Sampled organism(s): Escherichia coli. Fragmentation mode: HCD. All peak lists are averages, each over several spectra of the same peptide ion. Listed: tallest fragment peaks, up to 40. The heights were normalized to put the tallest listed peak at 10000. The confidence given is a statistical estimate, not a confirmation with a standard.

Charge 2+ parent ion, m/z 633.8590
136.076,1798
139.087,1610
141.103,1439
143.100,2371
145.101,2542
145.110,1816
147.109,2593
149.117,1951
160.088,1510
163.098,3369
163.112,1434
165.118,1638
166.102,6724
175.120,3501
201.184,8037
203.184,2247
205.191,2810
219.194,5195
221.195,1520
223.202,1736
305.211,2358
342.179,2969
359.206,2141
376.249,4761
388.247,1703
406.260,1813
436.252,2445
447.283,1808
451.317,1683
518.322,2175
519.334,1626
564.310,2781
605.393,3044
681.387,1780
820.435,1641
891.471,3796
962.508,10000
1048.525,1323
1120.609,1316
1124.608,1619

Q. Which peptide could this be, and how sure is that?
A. [iTRAQ8plex]-AAAYVQPSR (confident)

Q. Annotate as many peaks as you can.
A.
175.120  y_1
359.206  y_3
820.435  y_7
891.471  y_8
376.249  b_1
447.283  b_2
518.322  b_3
681.387  b_4
342.179  y_3-NH3
136.076  Y immonium
305.211  cleaved tag

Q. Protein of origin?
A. Glycine--tRNA ligase alpha subunit (glyQ, P00960), residues 55 to 63.

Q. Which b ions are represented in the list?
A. b1, b2, b3 and b4.

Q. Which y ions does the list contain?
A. y1, y3, y7 and y8.